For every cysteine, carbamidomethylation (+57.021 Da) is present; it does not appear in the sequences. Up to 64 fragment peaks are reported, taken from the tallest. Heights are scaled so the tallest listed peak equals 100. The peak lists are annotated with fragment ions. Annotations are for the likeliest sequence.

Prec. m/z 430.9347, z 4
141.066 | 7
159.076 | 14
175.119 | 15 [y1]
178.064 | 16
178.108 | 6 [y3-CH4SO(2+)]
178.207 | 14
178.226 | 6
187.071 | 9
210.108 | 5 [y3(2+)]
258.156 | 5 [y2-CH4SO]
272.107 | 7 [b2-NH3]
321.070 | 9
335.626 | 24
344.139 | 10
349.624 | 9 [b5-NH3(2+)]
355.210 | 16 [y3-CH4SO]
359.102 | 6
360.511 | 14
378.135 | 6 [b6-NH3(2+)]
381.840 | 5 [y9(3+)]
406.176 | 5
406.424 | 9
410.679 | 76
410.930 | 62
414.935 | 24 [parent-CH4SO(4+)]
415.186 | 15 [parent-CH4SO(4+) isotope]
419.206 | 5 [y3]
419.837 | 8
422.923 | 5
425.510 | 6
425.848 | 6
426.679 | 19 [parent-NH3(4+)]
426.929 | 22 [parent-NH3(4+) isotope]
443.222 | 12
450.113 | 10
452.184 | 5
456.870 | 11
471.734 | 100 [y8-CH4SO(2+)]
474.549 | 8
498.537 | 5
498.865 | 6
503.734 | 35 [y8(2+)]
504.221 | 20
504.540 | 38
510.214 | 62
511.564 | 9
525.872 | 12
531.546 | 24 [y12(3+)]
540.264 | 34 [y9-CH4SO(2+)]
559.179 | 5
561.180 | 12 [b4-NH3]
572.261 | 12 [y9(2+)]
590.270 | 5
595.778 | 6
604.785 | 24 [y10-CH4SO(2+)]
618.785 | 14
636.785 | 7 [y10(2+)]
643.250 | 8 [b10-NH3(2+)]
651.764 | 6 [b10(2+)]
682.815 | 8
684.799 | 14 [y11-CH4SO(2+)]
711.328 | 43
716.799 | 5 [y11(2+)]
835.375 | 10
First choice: KCCEHGMRENPM[+15.9949]R
Match probability: 0.99
PTMs: oxidation on M12
Elemental formula: C65H109N25O22S4
Calculated monoisotopic mass: 1719.7062 Da
Precursor mass error: +2.0 ppm
Bond coverage: 7 of 12
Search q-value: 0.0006
Precursor neutral mass: 1719.710 Da
Order not shown by the fragments: G6-N10, P11-M12

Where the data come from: Source organism: Macaca mulatta. High Select depletion of abundant plasma proteins, detergent-cocktail extraction, precipitation and on-pellet trypsin digestion (SEPOD); nano-LC on 65 cm CSH C18 column, 180 min gradient, Orbitrap Fusion Lumos DDA, 240k MS1, HCD MS2 in Orbitrap. The peptides come from proteins digested with trypsin. Instrument used: Orbitrap Fusion Lumos. Fragmentation used: HCD.